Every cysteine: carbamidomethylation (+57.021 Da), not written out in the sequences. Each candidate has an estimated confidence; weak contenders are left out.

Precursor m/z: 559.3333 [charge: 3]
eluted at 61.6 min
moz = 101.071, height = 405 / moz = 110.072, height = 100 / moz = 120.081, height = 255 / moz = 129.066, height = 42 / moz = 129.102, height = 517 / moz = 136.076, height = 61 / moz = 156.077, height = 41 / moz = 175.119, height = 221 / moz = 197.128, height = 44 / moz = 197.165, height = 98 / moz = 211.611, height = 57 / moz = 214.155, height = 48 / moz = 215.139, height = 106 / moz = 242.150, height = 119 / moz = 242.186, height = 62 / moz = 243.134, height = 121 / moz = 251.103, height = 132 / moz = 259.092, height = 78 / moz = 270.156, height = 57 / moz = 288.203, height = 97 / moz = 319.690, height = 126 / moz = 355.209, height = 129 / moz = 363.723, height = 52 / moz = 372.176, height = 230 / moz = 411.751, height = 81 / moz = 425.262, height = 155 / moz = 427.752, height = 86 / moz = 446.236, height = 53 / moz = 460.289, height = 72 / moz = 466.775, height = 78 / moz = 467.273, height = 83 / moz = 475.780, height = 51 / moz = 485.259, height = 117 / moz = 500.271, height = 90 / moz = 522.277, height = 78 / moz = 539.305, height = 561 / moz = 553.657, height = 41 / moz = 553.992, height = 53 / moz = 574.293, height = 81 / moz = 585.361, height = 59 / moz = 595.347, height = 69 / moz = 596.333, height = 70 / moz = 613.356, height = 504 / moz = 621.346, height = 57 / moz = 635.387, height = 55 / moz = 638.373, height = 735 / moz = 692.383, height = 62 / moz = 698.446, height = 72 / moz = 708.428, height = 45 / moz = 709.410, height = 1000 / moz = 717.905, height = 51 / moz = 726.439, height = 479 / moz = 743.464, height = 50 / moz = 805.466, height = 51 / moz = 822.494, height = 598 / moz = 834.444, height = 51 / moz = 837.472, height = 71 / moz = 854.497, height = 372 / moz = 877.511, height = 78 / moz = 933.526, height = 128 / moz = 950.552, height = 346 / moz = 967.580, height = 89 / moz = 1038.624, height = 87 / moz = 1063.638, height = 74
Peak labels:
  175.119 y1
  288.203 y2
  425.262 y3
  539.305 y4
  270.156 y4^2
  638.373 y5
  319.690 y5^2
  709.410 y6
  355.209 y6^2
  822.494 y7
  411.751 y7^2
  950.552 y8
  475.780 y8^2
  1063.638 y9
  717.905 y12^2
  242.186 b2
  500.271 b4
  613.356 b5
  726.439 b6
  363.723 b6^2
  854.497 b7
  427.752 b7^2
  967.580 b8
  1038.624 b9
  522.277 y4-NH3
  621.346 y5-NH3
  692.383 y6-NH3
  805.466 y7-NH3
  933.526 y8-NH3
  595.347 b5-H2O
  596.333 b5-NH3
  708.428 b6-H2O
  837.472 b7-NH3
  585.361 a5
  698.446 a6
  553.657 precursor-NH3^3
  214.155 int. IQ-CO
  215.139 int. LE-CO
  242.150 int. IQ
  243.134 int. LE
  259.092 int. EE
  372.176 int. LEE
  485.259 int. LEEL
  101.071 immonium Q
  110.072 immonium H
  553.992 precursor-NH3^3 isotope
Likeliest peptide: KLEELIQLAVNHLR
How sure: 99%
Other contenders: nothing close
Cleavages seen: 11 of 13
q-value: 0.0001
Organism: Mus musculus
Stretches of unproven order: K1-L2

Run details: Sample: Mus musculus. Proteins were subjected to digestion with trypsin. Mass spectrometer: Q Exactive HF. Fragmentation method: HCD.